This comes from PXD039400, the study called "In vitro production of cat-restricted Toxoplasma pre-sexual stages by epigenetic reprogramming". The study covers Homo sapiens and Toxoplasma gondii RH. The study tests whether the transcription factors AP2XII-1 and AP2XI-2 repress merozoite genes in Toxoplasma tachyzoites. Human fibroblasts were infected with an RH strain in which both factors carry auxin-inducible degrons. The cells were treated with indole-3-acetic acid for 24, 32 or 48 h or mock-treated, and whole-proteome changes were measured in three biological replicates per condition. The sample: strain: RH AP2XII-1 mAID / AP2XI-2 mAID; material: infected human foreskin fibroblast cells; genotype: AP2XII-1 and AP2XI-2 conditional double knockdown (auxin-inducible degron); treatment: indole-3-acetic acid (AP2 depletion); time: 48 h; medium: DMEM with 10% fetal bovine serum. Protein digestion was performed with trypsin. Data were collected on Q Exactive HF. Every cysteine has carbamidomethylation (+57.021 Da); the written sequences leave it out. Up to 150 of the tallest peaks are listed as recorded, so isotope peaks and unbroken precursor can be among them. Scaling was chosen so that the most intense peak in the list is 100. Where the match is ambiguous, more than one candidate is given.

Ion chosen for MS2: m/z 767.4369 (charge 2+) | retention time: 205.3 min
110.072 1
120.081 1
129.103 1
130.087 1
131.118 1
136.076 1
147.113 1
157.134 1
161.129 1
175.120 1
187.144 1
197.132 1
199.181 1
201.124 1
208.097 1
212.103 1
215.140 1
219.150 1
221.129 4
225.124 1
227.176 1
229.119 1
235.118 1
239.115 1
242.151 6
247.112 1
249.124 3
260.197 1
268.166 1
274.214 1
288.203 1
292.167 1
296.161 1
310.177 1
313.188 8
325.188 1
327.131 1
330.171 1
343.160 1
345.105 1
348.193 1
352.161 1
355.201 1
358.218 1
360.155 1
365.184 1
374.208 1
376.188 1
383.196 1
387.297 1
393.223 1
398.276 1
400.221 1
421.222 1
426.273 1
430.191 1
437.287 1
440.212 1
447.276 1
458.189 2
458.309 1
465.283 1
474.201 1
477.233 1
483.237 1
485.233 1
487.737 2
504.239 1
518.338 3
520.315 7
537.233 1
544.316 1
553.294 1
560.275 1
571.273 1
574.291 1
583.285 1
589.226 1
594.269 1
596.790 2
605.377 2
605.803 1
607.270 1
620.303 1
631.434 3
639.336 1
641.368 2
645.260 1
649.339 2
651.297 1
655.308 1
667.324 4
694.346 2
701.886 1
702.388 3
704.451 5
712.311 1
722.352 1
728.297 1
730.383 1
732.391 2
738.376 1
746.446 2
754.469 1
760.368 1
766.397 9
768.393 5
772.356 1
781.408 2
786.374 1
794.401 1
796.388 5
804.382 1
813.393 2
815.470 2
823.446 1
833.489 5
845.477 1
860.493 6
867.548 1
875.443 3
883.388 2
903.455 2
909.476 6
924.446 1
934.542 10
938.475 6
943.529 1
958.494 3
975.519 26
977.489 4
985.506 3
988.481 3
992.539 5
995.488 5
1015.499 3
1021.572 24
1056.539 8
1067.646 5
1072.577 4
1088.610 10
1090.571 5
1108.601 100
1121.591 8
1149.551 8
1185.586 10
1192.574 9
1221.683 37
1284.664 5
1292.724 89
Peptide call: LQAISSTEVFGIIR
Confidence: 0.99
Modifications: none
Elemental formula: C69H116N18O21
Calculated monoisotopic mass: 1532.8562 Da
Cleavages seen: 11 of 13
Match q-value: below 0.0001
Observed mass: 1532.859 Da
Stretches of unproven order: L1-Q2, G11-I12
Fragment matches:
- y10, 1108.601
- y12, 1292.724
- y11, 1221.683
- y9, 1021.572
- y8, 934.542
- b3, 313.188
- b2, 242.151
- y7, 833.489
- y6, 704.451
- y13-NH3++, 702.388
- y5, 605.377
- b8-NH3, 813.393
- y4, 458.309
- int TEVF, 477.233
- b2-NH3, 225.124
- Imm-F, 120.081
- y13-H2O++, 701.886
- int IS, 201.124
- int EV, 229.119
- int II-CO, 199.181
- y1, 175.120
- a4, 398.276
- b3-NH3, 296.161
- int QAIS, 400.221
- y2, 288.203
- int II, 227.176
- int EVF, 376.188
- b4, 426.273